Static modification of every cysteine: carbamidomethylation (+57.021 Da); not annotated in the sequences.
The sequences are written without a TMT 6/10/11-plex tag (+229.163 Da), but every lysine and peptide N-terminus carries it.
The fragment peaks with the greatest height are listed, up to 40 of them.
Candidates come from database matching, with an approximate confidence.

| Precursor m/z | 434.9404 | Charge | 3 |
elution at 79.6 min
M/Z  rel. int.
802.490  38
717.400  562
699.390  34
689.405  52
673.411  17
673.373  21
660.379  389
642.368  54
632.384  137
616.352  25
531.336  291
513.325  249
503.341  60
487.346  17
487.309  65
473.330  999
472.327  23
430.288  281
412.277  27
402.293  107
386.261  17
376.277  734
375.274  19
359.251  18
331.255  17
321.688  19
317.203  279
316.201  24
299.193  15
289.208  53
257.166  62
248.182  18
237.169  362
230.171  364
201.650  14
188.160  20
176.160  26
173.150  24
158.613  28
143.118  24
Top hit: SLTEGLPK, probability 99%
Modified residues: only the fixed ones; Monoisotopic mass: 1301.7960 Da; Mass error: +2.5 ppm; Bonds covered: 7 of 7; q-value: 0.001; Source protein: Neurofilament heavy polypeptide (Nefh, P19246); Residues: 419-426; Precursor neutral mass: 1301.799 Da; Residues the ladder does not order: none
Matched peaks: tag ion = 230.171, y2++ = 237.169, a1+ = 289.208, b1+ = 317.203, y1-NH3+ = 359.251, y1+ = 376.277, a2+ = 402.293, b2-H2O+ = 412.277, b2+ = 430.288, y2+ = 473.330, a3+ = 503.341, b3-H2O+ = 513.325, b3+ = 531.336, a4+ = 632.384, b4-H2O+ = 642.368, b4+ = 660.379, a5+ = 689.405, b5-H2O+ = 699.390, b5+ = 717.400

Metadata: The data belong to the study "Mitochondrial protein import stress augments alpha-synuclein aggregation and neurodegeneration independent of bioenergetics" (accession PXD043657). This sample is of Mus musculus origin. Digestion: trypsin. What were the spectra measured on? Orbitrap Fusion Lumos.